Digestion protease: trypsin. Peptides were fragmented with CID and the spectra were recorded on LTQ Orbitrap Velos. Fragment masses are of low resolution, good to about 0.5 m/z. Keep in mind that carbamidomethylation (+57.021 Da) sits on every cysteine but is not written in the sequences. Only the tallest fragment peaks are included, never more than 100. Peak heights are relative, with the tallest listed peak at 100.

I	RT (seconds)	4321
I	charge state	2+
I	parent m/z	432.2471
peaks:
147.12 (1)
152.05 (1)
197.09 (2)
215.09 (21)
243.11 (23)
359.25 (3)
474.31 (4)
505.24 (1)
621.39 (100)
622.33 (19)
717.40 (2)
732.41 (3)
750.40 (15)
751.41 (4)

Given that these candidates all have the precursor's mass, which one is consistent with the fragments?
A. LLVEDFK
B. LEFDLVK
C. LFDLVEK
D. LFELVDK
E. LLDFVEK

B (LEFDLVK).

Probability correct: 99%
Assignments:
- y1 +K, 147.12
- y3 +LV, 359.25
- y4 +D, 474.31
- y5 +F, 621.39
- y6 +E, 750.40
- b2 +LE, 243.11
- b4 +FD, 505.24
- b6 +LV, 717.40
- y6-H2O, 732.41
- a2, 215.09
- y5 13C, 622.33
- y6 13C, 751.41